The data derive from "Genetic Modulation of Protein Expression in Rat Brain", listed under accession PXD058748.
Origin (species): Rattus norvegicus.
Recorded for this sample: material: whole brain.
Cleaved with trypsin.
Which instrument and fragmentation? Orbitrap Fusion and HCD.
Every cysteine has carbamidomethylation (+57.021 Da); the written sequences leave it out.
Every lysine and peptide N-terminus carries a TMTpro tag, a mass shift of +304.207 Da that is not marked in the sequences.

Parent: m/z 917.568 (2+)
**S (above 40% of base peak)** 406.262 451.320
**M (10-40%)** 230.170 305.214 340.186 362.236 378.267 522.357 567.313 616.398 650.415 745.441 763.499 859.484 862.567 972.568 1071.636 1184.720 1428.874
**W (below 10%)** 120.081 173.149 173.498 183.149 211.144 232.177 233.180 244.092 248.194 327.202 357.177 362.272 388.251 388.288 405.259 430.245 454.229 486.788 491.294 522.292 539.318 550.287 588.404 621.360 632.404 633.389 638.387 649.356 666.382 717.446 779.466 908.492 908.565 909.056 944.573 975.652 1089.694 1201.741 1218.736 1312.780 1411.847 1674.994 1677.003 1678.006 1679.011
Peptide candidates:
1. TPLENLVLQAK (confidence 0.99)
Modified residues: only the fixed ones
Elemental formula: C71[13C]14H146N16[15N]4O23
Theoretical neutral mass: 1833.1221 Da
Intensity explained: 79%
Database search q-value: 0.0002
Organism: Rattus norvegicus
Observed mass: 1833.121 Da
Stretches of unproven order: P2-L3
Identified fragments: 451.32 is y1, 522.36 is y2, 650.42 is y3, 763.50 is y4, 862.57 is y5, 975.65 is y6, 1089.69 is y7, 1218.74 is y8, 1428.87 is y10, 406.26 is b1, 616.40 is b3, 745.44 is b4, 859.48 is b5, 972.57 is b6, 1071.64 is b7, 1184.72 is b8, 1312.78 is b9, 632.40 is y3-H2O, 633.39 is y3-NH3, 1411.85 is y10-NH3, 378.27 is a1, 588.40 is a3, 717.45 is a4, 944.57 is a6, 908.57 is p-H2O^2+, 909.06 is p-NH3^2+, 183.15 is PL-CO internal, 211.14 is PL internal, 244.09 is EN internal, 327.20 is NLV internal, 340.19 is PLE internal, 357.18 is LEN internal, 454.23 is PLEN internal, 567.31 is PLENL internal, 666.38 is PLENLV internal, 305.21 is whole tag